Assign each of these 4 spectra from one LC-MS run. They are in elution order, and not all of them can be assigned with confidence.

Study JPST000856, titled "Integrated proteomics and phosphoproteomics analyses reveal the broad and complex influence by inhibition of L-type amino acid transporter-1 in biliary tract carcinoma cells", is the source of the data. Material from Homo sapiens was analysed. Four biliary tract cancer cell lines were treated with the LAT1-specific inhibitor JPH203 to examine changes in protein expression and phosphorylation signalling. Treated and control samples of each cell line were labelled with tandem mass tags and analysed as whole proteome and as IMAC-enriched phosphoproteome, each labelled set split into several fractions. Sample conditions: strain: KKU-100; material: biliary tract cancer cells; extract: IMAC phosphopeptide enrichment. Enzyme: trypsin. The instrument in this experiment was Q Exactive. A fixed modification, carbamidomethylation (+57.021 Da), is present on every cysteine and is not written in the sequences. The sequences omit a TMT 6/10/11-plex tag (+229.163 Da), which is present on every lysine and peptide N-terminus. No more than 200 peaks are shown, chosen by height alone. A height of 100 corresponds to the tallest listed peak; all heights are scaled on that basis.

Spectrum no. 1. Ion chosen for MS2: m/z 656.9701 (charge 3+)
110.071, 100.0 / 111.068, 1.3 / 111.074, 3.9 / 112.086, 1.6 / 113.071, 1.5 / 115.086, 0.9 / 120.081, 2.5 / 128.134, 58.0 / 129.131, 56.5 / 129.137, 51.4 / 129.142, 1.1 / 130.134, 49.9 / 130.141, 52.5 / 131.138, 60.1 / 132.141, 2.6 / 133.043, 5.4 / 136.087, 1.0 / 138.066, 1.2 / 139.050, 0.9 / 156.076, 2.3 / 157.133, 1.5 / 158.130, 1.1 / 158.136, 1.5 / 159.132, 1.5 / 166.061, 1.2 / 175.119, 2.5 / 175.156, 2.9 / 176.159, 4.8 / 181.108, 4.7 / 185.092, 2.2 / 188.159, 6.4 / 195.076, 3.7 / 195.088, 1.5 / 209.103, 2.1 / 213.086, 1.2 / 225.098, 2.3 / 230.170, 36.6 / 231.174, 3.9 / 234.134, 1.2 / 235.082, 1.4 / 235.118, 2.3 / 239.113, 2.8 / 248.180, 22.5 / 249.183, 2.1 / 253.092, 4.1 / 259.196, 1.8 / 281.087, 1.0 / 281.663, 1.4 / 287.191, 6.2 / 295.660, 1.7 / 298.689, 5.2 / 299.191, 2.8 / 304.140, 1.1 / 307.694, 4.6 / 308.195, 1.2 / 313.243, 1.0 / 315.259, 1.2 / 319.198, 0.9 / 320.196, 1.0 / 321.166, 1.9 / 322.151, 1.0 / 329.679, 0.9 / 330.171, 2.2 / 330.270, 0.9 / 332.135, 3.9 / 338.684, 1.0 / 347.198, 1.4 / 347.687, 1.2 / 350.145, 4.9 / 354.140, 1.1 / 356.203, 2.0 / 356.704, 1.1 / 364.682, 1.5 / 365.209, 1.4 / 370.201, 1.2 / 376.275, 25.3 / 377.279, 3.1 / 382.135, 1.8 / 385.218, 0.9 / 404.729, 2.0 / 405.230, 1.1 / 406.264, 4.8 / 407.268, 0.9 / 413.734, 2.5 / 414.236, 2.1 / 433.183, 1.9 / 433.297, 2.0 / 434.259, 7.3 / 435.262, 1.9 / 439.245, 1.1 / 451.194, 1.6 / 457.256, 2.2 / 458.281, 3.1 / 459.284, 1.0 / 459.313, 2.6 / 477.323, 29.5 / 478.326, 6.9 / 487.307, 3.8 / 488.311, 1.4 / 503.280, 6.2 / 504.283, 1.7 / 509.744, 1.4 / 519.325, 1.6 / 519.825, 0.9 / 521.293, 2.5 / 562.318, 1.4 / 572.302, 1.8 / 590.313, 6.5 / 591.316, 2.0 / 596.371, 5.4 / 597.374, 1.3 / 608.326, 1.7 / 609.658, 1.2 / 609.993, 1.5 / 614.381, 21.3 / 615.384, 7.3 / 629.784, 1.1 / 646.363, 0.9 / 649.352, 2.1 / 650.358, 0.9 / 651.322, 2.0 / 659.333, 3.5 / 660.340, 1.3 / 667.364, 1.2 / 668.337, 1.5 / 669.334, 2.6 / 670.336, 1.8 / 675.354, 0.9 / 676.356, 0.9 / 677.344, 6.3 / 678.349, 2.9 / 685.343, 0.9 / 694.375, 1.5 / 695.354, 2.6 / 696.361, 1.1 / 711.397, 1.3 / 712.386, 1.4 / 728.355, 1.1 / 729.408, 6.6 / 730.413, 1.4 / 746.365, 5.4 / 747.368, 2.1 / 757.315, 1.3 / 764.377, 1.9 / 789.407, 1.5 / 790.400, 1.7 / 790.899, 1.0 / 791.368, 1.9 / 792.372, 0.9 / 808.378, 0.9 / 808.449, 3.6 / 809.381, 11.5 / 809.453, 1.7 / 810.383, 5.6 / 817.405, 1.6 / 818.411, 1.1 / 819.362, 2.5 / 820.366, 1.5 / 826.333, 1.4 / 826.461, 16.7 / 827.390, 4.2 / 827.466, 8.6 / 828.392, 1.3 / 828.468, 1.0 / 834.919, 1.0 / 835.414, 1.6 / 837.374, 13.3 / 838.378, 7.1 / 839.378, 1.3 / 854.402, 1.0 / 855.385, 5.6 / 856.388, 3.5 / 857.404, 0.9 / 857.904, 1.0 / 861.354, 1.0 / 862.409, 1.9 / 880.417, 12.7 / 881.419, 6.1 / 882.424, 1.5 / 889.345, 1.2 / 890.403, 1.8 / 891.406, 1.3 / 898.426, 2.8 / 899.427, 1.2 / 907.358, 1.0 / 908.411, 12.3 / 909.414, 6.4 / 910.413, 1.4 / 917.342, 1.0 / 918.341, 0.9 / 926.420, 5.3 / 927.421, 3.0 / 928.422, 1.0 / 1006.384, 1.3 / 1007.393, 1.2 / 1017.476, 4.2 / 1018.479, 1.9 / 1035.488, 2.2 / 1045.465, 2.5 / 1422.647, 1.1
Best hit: GFSSS[Phospho]CAHPDHTK 60%; alternatively GFSS[Phospho]SCAHPDHTK 25%; alternatively GFS[Phospho]SSCAHPDHTK 10%
Source protein: Isoform 2 of ATP-dependent RNA helicase DHX30 (DHX30, Q7L2E3-2)
Matched peaks (first sequence): 110.07 [imm. H], 131.14 [reporter ion], 128.13 [reporter ion], 129.13 [reporter ion], 130.14 [reporter ion], 129.14 [reporter ion], 130.13 [reporter ion], 230.17 [tag ion], 477.32 [y2+], 376.28 [y1+], 614.38 [y3+], 826.46 [y5+], 837.37 [b6-H3PO4+], 908.41 [b7-H3PO4+], 827.47 [y5+ iso1], 615.38 [y3+ iso1], 434.26 [b2+], 838.38 [b6-H3PO4+ iso1], 478.33 [y2+ iso1], 729.41 [y4+], 590.31 [b4-H2O+], 909.41 [b7-H3PO4+ iso1], 677.34 [b5-H3PO4+], 503.28 [b3-H2O+], 287.19 [b1+], 133.04 [imm. C(cam)], 596.37 [y3-H2O+], 298.69 [y3-H2O++], 350.15 [int. HPD], 406.26 [a2+], 181.11 [int. AH-CO], 307.69 [y3++], 253.09 [int. DH], 111.07 [imm. H iso1], 231.17 [tag ion iso1], 808.45 [y5-H2O+], 377.28 [y1+ iso1], 678.35 [b5-H3PO4+ iso1], 239.11 [int. HT], 299.19 [y3-H2O++ iso1], 459.31 [y2-H2O+], 132.14 [reporter ion iso1], 413.73 [y5++], 1045.47 [b8-H3PO4+], 120.08 [imm. F], 521.29 [b3+], 225.10 [int. DH-CO], 235.12 [int. HP], 185.09 [int. PD-CO], 414.24 [y5++ iso1], 209.10 [int. AH], 591.32 [b4-H2O+ iso1], 404.73 [y5-H2O++], 356.20 [y4-H2O++], 435.26 [b2+ iso1], 259.20 [a1+], 608.33 [b4+], 504.28 [b3-H2O+ iso1], 809.45 [y5-H2O+ iso1], 451.19 [int. PDHT], 730.41 [y4+ iso1], 712.39 [y4-NH3+], 365.21 [y4++], 910.41 [b7-H3PO4+ iso2], 597.37 [y3-H2O+ iso1], 757.32 [b5-H2O+], 1006.38 [b7+], 711.40 [y4-H2O+], 839.38 [b6-H3PO4+ iso2], 308.20 [y3++ iso1], 1007.39 [b7+ iso1], 213.09 [int. PD], 354.14 [int. DHT], 405.23 [y5-H2O++ iso1], 356.70 [y4-H2O++ iso1], 129.14 [reporter ion], 917.34 [b6-H2O+], 828.47 [y5+ iso2], 918.34 [b6-H2O+ iso1], 407.27 [a2+ iso1]

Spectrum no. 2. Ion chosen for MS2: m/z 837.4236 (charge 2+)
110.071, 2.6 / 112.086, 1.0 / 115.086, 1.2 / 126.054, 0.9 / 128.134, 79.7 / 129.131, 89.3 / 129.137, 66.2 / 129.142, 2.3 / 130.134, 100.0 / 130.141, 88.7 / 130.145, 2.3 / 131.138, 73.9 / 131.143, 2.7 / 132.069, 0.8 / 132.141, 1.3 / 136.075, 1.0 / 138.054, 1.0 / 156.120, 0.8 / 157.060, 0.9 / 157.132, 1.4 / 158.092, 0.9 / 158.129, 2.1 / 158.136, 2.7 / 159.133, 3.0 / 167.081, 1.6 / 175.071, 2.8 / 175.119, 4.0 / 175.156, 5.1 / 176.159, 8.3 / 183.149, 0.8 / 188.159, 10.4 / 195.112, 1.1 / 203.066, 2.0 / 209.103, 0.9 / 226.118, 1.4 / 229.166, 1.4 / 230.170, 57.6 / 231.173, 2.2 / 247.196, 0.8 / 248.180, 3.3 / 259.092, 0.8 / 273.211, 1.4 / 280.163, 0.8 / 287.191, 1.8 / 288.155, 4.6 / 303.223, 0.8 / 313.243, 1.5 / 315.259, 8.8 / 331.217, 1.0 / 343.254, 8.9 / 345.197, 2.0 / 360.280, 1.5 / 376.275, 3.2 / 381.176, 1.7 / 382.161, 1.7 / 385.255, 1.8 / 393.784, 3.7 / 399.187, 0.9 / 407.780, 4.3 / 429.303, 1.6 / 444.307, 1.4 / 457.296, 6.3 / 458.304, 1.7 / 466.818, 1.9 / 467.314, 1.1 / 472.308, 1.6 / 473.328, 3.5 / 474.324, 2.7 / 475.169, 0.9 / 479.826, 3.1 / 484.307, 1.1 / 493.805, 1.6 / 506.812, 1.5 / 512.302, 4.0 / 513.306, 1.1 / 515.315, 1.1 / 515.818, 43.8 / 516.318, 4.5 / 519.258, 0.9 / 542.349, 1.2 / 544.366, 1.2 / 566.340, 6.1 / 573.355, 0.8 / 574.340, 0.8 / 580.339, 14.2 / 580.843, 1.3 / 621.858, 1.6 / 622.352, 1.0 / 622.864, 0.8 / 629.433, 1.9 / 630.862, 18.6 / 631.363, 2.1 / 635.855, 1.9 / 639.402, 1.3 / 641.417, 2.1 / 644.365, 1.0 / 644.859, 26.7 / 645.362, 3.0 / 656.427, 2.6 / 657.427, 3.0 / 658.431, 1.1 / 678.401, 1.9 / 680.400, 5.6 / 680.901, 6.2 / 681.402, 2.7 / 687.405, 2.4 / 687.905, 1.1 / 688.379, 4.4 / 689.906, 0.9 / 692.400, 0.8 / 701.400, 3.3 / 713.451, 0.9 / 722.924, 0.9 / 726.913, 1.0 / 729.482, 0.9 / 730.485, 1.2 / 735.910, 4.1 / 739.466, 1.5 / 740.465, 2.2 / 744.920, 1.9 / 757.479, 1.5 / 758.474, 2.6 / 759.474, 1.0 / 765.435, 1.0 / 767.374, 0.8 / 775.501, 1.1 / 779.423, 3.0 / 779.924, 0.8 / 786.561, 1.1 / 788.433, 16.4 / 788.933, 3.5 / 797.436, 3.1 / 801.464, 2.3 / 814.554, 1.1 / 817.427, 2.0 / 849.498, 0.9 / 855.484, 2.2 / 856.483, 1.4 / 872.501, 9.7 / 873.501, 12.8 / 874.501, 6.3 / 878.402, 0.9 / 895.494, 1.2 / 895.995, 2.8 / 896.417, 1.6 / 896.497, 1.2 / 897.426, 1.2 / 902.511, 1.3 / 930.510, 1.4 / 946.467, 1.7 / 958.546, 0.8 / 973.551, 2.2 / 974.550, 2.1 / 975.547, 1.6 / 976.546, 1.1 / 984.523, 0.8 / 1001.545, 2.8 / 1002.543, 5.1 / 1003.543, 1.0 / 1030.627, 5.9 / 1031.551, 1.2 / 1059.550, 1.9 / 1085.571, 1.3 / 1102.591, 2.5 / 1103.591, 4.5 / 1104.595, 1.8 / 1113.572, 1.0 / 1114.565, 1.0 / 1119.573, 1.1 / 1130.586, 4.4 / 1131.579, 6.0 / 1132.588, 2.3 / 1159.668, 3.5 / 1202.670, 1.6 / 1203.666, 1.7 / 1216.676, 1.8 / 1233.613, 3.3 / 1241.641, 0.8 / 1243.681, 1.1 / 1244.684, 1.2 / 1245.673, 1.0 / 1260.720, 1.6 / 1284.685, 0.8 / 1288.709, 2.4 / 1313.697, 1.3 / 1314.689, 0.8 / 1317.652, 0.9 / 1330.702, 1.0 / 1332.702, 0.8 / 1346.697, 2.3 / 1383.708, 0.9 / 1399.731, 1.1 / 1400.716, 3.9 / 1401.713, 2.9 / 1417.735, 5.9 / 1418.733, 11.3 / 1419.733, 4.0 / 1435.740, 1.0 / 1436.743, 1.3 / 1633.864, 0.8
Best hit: LNKTDEEIS[Phospho]S 95%
Modified residues: phosphorylation on S9; Calculated mass: 1672.8326 Da; Source protein: Syntaxin-binding protein 1 (STXBP1, P61764)
Matched peaks: 130.13 [reporter ion], 129.13 [reporter ion], 130.14 [reporter ion], 128.13 [reporter ion], 131.14 [reporter ion], 129.14 [reporter ion], 230.17 [tag ion], 515.82 [b5++], 644.86 [b7++], 788.43 [prec-H3PO4++], 580.34 [b6++], 343.25 [b1+], 315.26 [a1+], 457.30 [b2+], 1030.63 [b5+], 288.16 [y3-H3PO4+], 516.32 [b5++ iso1], 688.38 [int. NKTD], 735.91 [b9-H3PO4++], 1159.67 [b6+], 788.93 [prec-H3PO4++ iso1], 701.40 [b8++], 1233.61 [y9-H3PO4+], 645.36 [b7++ iso1], 175.07 [y2-H3PO4+], 131.14 [reporter ion], 1288.71 [b7+], 129.14 [reporter ion], 130.15 [reporter ion], 231.17 [tag ion iso1], 635.86 [b7-H2O++], 458.30 [b2+ iso1], 429.30 [a2+], 1260.72 [a7+], 506.81 [b5-H2O++], 580.84 [b6++ iso1], 132.14 [reporter ion iso1], 786.56 [a3+], 814.55 [b3+], 1119.57 [y8-H3PO4+], 475.17 [int. TDEE], 574.34 [int. KTD], 573.36 [int. NKT], 692.40 [b8-H2O++]

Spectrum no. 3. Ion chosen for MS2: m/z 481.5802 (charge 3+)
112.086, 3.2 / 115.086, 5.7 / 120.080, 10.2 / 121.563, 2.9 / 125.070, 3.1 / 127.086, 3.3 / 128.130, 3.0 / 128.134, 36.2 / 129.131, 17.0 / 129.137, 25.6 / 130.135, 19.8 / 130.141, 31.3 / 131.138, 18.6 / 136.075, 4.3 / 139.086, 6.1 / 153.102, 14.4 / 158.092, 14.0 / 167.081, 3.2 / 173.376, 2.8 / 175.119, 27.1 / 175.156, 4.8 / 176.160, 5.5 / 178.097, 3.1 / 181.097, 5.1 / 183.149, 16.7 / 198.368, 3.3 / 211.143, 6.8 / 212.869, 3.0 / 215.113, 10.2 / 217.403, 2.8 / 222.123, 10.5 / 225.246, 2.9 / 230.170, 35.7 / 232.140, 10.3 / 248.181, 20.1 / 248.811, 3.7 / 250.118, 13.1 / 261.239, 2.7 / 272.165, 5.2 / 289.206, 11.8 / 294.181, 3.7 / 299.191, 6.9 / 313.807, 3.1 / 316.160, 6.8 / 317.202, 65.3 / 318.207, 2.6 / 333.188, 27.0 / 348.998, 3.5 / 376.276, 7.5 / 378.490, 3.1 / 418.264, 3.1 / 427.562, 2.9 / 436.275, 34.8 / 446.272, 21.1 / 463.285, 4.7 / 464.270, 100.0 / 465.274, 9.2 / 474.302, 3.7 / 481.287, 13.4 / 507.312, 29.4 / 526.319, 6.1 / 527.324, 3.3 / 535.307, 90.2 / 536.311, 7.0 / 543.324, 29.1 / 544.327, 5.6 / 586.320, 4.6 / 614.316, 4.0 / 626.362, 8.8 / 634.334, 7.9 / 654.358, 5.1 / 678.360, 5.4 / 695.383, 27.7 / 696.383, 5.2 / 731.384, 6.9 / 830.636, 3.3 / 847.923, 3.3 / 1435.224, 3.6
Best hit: SFAPST[Phospho]PLTGR 90%; alternatively SFAPS[Phospho]TPLTGR 5%
Modified residues: phosphorylation on T6; Calculated mass: 1441.7169 Da; Source protein: Retinoblastoma-like protein 1 (RBL1, P28749)
Matched peaks (first sequence): 464.27 [b2+], 535.31 [b3+], 317.20 [b1+], 128.13 [reporter ion], 230.17 [tag ion], 436.28 [a2+], 130.14 [reporter ion], 507.31 [a3+], 543.32 [y5+], 175.12 [y1+], 333.19 [y3+], 129.14 [reporter ion], 446.27 [y4+], 130.14 [reporter ion], 131.14 [reporter ion], 129.13 [reporter ion], 183.15 [int. PL-CO], 158.09 [y1-NH3+], 289.21 [a1+], 232.14 [y2+], 120.08 [imm. F], 215.11 [y2-NH3+], 465.27 [b2+ iso1], 626.36 [y6-H3PO4+], 536.31 [b3+ iso1], 211.14 [int. PL], 316.16 [y3-NH3+], 544.33 [y5+ iso1], 272.17 [y5++], 112.09 [imm. R-NH3], 128.13 [reporter ion], 318.21 [b1+ iso1]

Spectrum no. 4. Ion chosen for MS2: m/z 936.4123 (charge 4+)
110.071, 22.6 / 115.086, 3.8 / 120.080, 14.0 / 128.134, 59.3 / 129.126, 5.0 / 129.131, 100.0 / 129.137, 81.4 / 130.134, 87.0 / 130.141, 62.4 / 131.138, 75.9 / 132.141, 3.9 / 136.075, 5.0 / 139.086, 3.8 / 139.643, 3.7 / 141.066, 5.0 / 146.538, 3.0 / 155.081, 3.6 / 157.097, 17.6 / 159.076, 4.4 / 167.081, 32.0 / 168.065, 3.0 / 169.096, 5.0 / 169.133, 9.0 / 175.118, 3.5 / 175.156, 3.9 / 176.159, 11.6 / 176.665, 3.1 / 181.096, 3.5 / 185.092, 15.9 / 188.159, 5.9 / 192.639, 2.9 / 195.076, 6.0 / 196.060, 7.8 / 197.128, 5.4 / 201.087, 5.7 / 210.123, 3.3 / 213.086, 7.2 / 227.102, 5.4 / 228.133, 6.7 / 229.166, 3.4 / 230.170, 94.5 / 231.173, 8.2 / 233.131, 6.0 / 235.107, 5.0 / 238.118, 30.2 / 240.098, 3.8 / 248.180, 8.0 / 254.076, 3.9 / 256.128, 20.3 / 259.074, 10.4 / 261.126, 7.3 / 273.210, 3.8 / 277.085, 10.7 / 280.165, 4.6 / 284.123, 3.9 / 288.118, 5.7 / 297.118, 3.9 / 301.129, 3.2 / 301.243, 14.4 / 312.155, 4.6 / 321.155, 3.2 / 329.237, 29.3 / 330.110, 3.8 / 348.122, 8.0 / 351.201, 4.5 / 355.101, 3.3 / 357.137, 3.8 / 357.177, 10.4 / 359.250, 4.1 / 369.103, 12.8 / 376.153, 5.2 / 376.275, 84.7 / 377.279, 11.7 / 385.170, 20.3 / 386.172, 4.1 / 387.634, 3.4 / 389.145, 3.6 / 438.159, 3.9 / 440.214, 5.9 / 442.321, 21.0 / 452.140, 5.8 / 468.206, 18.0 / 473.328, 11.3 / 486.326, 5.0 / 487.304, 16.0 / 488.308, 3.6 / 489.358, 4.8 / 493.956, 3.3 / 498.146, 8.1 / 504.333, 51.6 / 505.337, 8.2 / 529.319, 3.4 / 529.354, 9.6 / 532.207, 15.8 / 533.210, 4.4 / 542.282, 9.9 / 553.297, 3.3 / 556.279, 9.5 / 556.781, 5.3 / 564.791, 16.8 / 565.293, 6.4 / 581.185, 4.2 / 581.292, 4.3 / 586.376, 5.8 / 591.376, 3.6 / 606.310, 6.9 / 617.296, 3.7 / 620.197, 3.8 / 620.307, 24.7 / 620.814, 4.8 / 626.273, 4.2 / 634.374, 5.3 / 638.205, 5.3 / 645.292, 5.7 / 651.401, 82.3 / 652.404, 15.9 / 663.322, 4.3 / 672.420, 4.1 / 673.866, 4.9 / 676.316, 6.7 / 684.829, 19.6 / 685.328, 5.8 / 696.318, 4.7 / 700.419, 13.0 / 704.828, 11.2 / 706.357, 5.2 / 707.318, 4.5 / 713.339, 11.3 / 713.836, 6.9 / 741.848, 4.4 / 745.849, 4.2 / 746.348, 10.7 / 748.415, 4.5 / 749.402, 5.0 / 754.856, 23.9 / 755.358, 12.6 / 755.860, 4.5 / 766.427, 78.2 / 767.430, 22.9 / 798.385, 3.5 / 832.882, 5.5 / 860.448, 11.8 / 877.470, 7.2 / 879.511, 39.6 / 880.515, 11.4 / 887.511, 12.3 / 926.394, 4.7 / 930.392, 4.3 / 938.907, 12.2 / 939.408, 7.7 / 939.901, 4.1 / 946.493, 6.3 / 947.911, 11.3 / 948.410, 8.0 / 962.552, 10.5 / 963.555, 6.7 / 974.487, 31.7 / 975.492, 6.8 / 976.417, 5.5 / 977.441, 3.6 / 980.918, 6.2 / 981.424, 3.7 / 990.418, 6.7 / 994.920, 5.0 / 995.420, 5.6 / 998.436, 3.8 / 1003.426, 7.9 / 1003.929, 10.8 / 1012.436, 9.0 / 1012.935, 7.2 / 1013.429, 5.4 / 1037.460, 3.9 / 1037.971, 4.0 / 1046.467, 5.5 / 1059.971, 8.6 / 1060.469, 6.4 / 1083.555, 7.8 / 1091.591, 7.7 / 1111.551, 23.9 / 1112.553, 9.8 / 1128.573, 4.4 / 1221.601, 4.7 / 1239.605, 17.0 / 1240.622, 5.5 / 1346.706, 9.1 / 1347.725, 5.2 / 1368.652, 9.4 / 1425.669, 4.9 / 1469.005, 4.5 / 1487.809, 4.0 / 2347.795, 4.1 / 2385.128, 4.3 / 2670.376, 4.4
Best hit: VLSGNCNHQEGT[Phospho]SS[Phospho]DDELPSAEM[Oxidation]IDFQK 25%; alternatively VLSGNCNHQEGT[Phospho]SSDDELPS[Phospho]AEM[Oxidation]IDFQK 25%; alternatively VLSGNCNHQEGT[Phospho]S[Phospho]SDDELPSAEM[Oxidation]IDFQK 20%; alternatively VLSGNCNHQEGTS[Phospho]S[Phospho]DDELPSAEM[Oxidation]IDFQK 5%
Matched peaks (first sequence): 129.13 [reporter ion], 230.17 [tag ion], 130.13 [reporter ion], 376.28 [y1+], 651.40 [y3+], 129.14 [reporter ion], 766.43 [y4+], 131.14 [reporter ion], 130.14 [reporter ion], 128.13 [reporter ion], 504.33 [y2+], 879.51 [y5+], 167.08 [int. PS-H2O], 974.49 [b7+], 238.12 [int. PSA-H2O], 329.24 [b1+], 620.31 [b9++], 754.86 [b12-H3PO4++], 1111.55 [b8+], 767.43 [y4+ iso1], 110.07 [imm. H], 442.32 [b2+], 256.13 [int. PSA], 385.17 [int. PSAE], 684.83 [b10++], 157.10 [int. PS-CO], 1239.61 [b9+], 487.30 [y2-NH3+], 652.40 [y3+ iso1], 185.09 [int. PS], 532.21 [int. PSAEM[Oxidation]], 301.24 [a1+], 120.08 [imm. F], 700.42 [b5+], 755.36 [b12-H3PO4++ iso1], 860.45 [b6+], 377.28 [y1+ iso1], 880.52 [y5+ iso1], 713.34 [b11++], 704.83 [b11-NH3++], 277.09 [int. EM[Oxidation]], 962.55 [y6-CH4SO+], 259.07 [int. EM[Oxidation]-H2O], 1112.55 [b8+ iso1], 529.35 [b3+], 556.28 [b8++], 1368.65 [b10+], 1346.71 [y10-CH4SO+], 231.17 [tag ion iso1], 505.34 [y2+ iso1], 348.12 [int. AEM[Oxidation]], 1083.56 [a8+], 1091.59 [y7-CH4SO+], 261.13 [int. M[Oxidation]I], 713.84 [b11++ iso1], 975.49 [b7+ iso1], 963.56 [y6-CH4SO+ iso1], 676.32 [b10-NH3++], 946.49 [a7+], 233.13 [int. M[Oxidation]I-CO], 586.38 [b4+], 685.33 [b10++ iso1], 201.09 [int. AE], 645.29 [int. PSAEM[Oxidation]I], 288.12 [int. SAE], 634.37 [y3-NH3+], 556.78 [b8++ iso1], 376.15 [int. M[Oxidation]ID], 129.13 [reporter ion], 141.07 [int. SA-H2O], 749.40 [y4-NH3+], 486.33 [y2-H2O+], 1425.67 [b11+], 620.81 [b9++ iso1], 1221.60 [b9-H2O+], 748.42 [y4-H2O+], 755.86 [b12-H3PO4++ iso2], 159.08 [int. SA], 533.21 [int. PSAEM[Oxidation] iso1], 386.17 [int. PSAE iso1], 672.42 [a5+], 359.25 [y1-NH3+], 132.14 [reporter ion iso1], 330.11 [int. AEM[Oxidation]-H2O], 488.31 [y2-NH3+ iso1]